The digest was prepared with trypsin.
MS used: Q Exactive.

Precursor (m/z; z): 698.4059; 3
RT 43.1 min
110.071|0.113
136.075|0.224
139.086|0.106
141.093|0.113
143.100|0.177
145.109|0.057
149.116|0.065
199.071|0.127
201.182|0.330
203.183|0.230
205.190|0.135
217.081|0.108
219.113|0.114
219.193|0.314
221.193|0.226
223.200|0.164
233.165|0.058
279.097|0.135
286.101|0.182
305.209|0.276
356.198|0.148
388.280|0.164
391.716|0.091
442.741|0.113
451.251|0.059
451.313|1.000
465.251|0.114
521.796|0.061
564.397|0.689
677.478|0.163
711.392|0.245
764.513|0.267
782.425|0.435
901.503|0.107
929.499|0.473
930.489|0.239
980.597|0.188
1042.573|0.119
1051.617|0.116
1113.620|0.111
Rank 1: K(itraq8)YDAFLASESLIK(itraq8) (80%); alternatively (itraq8)-KYDAFLASESLIK(itraq8) (15%)
The peaks do not settle the modification site.
Precursor neutral mass: 2092.196 Da
Assignments for the first candidate:
110.071|0.113 (?)
136.075|0.224 (immonium Y)
139.086|0.106 (?)
141.093|0.113 (?)
143.100|0.177 (?)
145.109|0.057 (?)
149.116|0.065 (?)
199.071|0.127 (SE-H2O internal)
201.182|0.330 (?)
203.183|0.230 (?)
205.190|0.135 (?)
217.081|0.108 (SE internal)
219.113|0.114 (AF internal)
219.193|0.314 (?)
221.193|0.226 (?)
223.200|0.164 (?)
233.165|0.058 (?)
279.097|0.135 (YD internal)
286.101|0.182 (?)
305.209|0.276 (cleaved tag)
356.198|0.148 (b3(2+))
388.280|0.164 (?)
391.716|0.091 (b4(2+))
442.741|0.113 (?)
451.251|0.059 (?)
451.313|1.000 (y1)
465.251|0.114 (b5(2+))
521.796|0.061 (b6(2+))
564.397|0.689 (y2)
677.478|0.163 (y3)
711.392|0.245 (b3)
764.513|0.267 (y4)
782.425|0.435 (b4)
901.503|0.107 (a5)
929.499|0.473 (b5)
930.489|0.239 (?)
980.597|0.188 (y6)
1042.573|0.119 (b6)
1051.617|0.116 (y7)
1113.620|0.111 (b7)